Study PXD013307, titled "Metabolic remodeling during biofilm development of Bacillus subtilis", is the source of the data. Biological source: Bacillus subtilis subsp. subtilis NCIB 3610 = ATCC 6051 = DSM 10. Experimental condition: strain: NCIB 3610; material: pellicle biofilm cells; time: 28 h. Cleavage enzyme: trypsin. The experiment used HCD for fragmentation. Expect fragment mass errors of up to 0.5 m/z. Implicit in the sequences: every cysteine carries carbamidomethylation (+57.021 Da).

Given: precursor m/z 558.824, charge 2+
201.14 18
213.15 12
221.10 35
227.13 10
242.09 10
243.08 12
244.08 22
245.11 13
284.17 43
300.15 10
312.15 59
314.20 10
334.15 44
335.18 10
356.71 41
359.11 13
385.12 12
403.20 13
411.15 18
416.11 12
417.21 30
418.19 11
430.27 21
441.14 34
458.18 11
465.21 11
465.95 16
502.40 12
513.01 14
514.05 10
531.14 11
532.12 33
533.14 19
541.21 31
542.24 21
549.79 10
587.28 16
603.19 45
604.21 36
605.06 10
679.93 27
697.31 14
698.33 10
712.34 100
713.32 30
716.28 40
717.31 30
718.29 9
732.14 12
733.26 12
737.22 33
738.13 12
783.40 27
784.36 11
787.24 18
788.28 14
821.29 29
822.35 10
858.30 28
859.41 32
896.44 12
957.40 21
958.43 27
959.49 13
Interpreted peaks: 221.10 [b2], 334.15 [b3], 356.71 [y6^2+], 385.12 [y3-18], 403.20 [y3], 502.40 [y4 or b5], 549.79 [parent-18^2+], 712.34 [y6], 713.32 [y6 iso1], 783.40 [y7], 784.36 [y7 iso1], 896.44 [y8]
Call: GYLAPLVLN(deam)R [95%]
Molecular formula: C52H85N13O14
Explained intensity: 25%
Backbone bonds with an ion: 4 of 9
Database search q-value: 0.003
Protein: Fructosamine deglycase FrlB (frlB, O32157)
Residues whose order the peaks leave open: G1-Y2, P5-V7, L8-R10